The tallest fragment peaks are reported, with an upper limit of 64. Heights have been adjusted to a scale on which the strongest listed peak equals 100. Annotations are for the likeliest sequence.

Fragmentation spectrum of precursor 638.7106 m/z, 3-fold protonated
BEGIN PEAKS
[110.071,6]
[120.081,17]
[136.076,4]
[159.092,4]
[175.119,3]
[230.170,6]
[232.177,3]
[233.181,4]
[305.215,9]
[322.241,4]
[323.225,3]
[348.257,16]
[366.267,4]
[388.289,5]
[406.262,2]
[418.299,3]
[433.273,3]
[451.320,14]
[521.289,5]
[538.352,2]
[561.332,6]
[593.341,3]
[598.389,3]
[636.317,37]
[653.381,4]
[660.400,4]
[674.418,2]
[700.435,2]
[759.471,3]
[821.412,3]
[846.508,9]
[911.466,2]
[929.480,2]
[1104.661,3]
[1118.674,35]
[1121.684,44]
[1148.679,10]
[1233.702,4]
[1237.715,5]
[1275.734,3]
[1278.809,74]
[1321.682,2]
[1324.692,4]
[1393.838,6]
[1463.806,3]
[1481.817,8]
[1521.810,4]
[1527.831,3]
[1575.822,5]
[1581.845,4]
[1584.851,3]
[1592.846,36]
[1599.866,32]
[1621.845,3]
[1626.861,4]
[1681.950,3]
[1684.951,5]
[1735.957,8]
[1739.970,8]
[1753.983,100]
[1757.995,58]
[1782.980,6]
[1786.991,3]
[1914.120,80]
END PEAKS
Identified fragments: nothing assigned
Peptide call: none found
Measured neutral mass: 1913.110 Da

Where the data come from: The biological material was derived from Rattus norvegicus. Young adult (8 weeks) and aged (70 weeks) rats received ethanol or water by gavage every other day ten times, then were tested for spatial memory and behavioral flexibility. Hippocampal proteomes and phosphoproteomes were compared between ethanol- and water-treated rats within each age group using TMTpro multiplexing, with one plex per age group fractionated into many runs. Experimental condition: material: hippocampus; time: aged (70 weeks old at start); tmt mix: ethanol gavage and water gavage rats; fraction: 8. Digested with trypsin. Instrument of acquisition: Q Exactive HF.